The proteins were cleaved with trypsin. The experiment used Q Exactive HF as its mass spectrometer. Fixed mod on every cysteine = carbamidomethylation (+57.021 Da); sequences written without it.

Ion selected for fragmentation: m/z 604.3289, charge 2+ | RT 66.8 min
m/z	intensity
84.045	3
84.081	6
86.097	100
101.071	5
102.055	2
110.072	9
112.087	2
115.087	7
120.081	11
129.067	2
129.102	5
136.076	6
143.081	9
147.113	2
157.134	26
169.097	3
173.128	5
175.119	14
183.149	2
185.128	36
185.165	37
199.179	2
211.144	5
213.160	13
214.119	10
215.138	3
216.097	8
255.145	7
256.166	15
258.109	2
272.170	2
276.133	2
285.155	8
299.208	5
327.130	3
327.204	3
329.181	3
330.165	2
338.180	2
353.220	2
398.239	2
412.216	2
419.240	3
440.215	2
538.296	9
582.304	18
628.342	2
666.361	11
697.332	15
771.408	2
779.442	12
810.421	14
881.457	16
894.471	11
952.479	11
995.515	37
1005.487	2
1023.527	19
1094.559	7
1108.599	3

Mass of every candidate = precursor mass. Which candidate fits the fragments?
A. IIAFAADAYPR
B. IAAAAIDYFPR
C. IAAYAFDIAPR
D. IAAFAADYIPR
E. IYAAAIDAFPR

B, sequence IAAAAIDYFPR.

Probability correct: 99%
Peaks accounted for:
86.097,imm L/I
185.128,b2
157.134,a2
1023.527,y9
582.304,y4
881.457,y7
256.166,b3
697.332,y5
175.119,y1
810.421,y6
952.479,y8
120.081,imm F
214.119,int. AAA
143.081,int. AA
285.155,int. AAAA
255.145,y2-NH3
1094.559,y10
115.087,int. AA-CO
136.076,imm Y
299.208,a4
327.204,b4
419.240,y3
272.170,y2
771.408,b8-H2O
398.239,b5
112.087,imm R-NH3